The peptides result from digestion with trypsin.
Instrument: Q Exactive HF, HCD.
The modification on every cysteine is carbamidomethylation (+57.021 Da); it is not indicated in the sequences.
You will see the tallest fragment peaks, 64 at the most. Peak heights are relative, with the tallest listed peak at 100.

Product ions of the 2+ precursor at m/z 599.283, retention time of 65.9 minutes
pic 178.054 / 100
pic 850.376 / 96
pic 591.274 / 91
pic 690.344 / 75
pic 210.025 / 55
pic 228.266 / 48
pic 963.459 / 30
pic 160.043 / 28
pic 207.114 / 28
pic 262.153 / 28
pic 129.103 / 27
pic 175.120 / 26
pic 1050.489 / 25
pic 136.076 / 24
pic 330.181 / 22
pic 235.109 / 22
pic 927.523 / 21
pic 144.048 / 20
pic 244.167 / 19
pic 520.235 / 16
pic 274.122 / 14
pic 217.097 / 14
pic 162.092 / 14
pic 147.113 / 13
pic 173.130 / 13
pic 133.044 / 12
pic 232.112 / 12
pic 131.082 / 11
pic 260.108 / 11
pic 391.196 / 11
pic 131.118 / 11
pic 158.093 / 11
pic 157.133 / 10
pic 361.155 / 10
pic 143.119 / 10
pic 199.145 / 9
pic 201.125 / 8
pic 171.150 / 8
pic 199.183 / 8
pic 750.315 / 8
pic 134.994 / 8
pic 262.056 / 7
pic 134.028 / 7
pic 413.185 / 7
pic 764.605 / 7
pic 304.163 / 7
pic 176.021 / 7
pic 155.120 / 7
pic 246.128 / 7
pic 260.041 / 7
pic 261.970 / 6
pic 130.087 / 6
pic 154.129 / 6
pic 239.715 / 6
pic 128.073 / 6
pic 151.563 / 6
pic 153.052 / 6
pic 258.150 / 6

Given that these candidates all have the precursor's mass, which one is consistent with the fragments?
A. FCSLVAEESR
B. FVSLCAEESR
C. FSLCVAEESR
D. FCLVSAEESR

C
Matched b and y ions per candidate: 7 for A, 6 for B, 10 for C and 6 for D.

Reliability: 0.99
Explained peaks: 133.044 is immonium C(cam); 158.093 is y1-17; 173.130 is int. SL-28; 175.120 is y1; 201.125 is int. SL; 207.114 is a2; 217.097 is b2-18; 232.112 is int. CV-28; 235.109 is b2; 246.128 is int. LC-28; 260.108 is int. CV; 262.153 is y2; 274.122 is int. LC; 330.181 is b3-18; 361.155 is int. SLC; 391.196 is y3; 520.235 is y4; 591.274 is y5; 690.344 is y6; 850.376 is y7; 963.459 is y8; 1050.489 is y9